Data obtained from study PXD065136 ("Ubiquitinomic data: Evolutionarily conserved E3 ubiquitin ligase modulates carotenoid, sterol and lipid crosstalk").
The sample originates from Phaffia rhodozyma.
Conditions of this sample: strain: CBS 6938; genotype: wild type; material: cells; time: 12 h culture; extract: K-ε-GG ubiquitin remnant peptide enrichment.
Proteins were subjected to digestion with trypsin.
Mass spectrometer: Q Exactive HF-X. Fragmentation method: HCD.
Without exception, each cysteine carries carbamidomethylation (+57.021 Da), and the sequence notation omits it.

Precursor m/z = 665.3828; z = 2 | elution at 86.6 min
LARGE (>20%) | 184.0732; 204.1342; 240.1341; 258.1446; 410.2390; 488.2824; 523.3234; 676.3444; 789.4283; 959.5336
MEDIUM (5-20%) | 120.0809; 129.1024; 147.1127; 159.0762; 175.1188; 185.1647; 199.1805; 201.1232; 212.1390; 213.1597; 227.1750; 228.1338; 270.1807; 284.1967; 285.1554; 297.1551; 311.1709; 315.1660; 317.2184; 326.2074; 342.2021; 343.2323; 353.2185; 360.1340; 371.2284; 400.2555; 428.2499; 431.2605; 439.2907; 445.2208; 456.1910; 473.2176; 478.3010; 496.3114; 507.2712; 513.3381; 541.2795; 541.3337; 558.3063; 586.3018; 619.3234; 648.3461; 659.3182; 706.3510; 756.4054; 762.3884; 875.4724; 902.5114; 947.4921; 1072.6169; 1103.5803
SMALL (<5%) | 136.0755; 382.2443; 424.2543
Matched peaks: 147.1127 (y1 +K), 204.1342 (y2 +G), 317.2184 (y3 +I), 431.2605 (y4 +N), 488.2824 (y5 +G), 619.3234 (y6 +M), 676.3444 (y7 +G), 789.4283 (y8 +I), 902.5114 (y9 +I), 959.5336 (y10 +G), 1072.6169 (y11 +L), 159.0762 (b2 +GT), 258.1446 (b3 +V), 371.2284 (b4 +L), 428.2499 (b5 +G), 541.3337 (b6 +I), 129.1024 (y1-H2O), 659.3182 (y7-NH3), 240.1341 (b3-H2O), 353.2185 (b4-H2O), 410.2390 (b5-H2O), 523.3234 (b6-H2O), 343.2323 (a4), 400.2555 (a5), 513.3381 (a6), 185.1647 (int VL-CO), 199.1805 (int II-CO), 201.1232 (int TV), 213.1597 (int VL), 227.1750 (int II), 228.1338 (int NI), 270.1807 (int VLG), 284.1967 (int LGI), 285.1554 (int GNI), 360.1340 (int GMGN)
Peptide: GTVLGIIGMGNIGK
Chance of being right: 99%
Formula: C58H104N16O17S | Monoisotopic mass: 1328.7486 Da | Precursor error: +1.8 ppm | Matched intensity: 74% | Bond coverage: 12 of 13 | Measured neutral mass: 1328.751 Da | Stretches of unproven order: G1-T2